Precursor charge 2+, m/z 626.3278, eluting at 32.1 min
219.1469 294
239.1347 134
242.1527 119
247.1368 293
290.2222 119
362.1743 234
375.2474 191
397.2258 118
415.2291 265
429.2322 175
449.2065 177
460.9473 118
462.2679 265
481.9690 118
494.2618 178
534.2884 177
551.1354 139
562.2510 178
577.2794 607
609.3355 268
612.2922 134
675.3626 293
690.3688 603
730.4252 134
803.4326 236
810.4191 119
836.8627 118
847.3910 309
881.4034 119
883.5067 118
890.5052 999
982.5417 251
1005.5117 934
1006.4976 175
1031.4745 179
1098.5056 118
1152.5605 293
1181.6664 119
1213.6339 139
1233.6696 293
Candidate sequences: {"VFDSLLDSSIR": 0.99}
Molecular formula: C55H90N14O19; Theoretical neutral mass: 1250.6507 Da; Cleavages seen: 8 of 10; Neutral mass: 1250.641 Da
Annotated peaks: 890.5052 (y8), 1005.5117 (y9), 577.2794 (y5), 690.3688 (y6), 219.1469 (a2), 247.1368 (b2), 675.3626 (b6), 1152.5605 (y10), 462.2679 (y4), 803.4326 (y7), 362.1743 (b3), 375.2474 (y3), 494.2618 (y9-18^2+), 449.2065 (b4), 429.2322 (int DSLL)

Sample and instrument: Organism: Klebsiella pneumoniae subsp. pneumoniae KP5-1. The sample was digested using trypsin. The instrument used was TripleTOF 5600.